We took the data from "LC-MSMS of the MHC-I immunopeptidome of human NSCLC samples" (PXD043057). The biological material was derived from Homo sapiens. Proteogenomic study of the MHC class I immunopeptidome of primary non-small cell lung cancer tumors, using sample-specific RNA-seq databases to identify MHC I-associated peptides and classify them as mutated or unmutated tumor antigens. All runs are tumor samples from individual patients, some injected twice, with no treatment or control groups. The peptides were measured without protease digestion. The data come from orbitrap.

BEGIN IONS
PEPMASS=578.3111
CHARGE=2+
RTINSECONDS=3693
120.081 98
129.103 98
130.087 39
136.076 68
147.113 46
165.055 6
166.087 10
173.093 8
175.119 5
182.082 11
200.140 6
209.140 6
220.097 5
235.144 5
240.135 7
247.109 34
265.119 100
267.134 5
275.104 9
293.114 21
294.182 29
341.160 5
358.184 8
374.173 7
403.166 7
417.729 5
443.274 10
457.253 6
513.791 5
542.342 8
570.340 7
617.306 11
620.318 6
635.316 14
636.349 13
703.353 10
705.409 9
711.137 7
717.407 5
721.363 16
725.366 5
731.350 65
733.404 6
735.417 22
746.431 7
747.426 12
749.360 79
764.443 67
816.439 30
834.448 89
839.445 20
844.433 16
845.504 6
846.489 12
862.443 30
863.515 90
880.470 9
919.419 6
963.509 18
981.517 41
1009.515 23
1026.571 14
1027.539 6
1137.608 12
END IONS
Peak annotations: 147.113 y1 +K | 294.182 y2 +F | 764.443 y6 | 863.515 y7 +V | 1026.571 y8 +Y | 513.791 y8++ | 293.114 b2 +EY | 635.316 b5 +VSR | 749.360 b6 +N | 862.443 b7 +I | 1009.515 b8 +F | 129.103 y1-H2O | 130.087 y1-NH3 | 746.431 y6-H2O | 845.504 y7-H2O | 846.489 y7-NH3 | 275.104 b2-H2O | 374.173 b3-H2O | 617.306 b5-H2O | 731.350 b6-H2O | 844.433 b7-H2O | 265.119 a2 | 721.363 a6 | 834.448 a7 | 981.517 a8 | 358.184 internal SRN | 457.253 internal VSRN | 120.081 Imm-F | 136.076 Imm-Y
Candidate sequences:
  EYVSRNIFK (prob. 99%)
Molecular formula: C53H82N14O15
Theoretical neutral mass: 1154.6084 Da
Precursor mass error: -0.7 ppm
Backbone bonds with an ion: 7 of 8
Source protein: Collagen alpha-3(VI) chain (COL6A3, P12111)
Residues: 1317-1325
Protein's organism: Homo sapiens